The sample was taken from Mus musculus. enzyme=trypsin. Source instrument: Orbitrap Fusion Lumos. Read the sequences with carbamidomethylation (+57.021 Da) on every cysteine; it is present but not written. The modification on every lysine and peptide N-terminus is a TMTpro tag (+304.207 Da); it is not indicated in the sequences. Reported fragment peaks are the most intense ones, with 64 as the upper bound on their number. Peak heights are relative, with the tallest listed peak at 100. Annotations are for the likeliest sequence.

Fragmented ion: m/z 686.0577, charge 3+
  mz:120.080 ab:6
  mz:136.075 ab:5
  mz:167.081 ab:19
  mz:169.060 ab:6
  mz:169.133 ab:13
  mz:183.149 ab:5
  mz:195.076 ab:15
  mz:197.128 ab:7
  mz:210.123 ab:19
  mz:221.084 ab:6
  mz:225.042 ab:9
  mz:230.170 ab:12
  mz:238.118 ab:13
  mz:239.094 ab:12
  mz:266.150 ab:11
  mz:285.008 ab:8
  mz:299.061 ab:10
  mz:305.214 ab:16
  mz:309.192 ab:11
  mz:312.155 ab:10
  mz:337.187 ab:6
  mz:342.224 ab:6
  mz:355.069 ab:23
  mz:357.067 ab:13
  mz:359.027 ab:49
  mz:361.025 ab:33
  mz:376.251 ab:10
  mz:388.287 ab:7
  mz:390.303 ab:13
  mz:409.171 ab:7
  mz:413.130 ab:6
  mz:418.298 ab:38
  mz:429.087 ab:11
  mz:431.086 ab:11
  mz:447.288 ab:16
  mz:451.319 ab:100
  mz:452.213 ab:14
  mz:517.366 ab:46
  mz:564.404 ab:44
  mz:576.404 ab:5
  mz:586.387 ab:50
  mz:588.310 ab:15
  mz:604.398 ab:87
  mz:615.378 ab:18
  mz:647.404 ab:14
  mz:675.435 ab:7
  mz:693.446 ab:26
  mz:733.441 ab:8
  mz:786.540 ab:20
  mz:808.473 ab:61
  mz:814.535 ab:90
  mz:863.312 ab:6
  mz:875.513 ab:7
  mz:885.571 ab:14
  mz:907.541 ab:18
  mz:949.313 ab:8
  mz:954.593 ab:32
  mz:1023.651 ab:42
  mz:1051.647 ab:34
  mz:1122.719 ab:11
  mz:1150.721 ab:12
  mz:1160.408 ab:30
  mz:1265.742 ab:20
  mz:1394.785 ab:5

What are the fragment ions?
y1 +K: 451.319
y2 +I: 564.404
y3 +E: 693.446
y4 +D: 808.473
y5 +V: 907.541
b1 +L: 418.298
b2 +V: 517.366
b3 +S: 604.398
b5 +PL: 814.535
b6 +A: 885.571
y3-18: 675.435
b3-18: 586.387
b7-98: 954.593
b8-98: 1051.647
b9-98: 1150.721
b10-98: 1265.742
b11-98: 1394.785
a1: 390.303
a3: 576.404
a5: 786.540
internal PV-28: 169.133
internal PV: 197.128
internal PVD: 312.155
intact tag: 305.214

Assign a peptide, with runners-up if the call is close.
1) LVSPLAS(ph)PVDEIK (99%)

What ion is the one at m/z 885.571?
The annotation at m/z 885.571 is b6, which stands for the first 6 residues (LVSPLA), charge 1+.

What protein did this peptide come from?
Protein ELYS (Ahctf1, Q8CJF7), residues 2196 to 2208.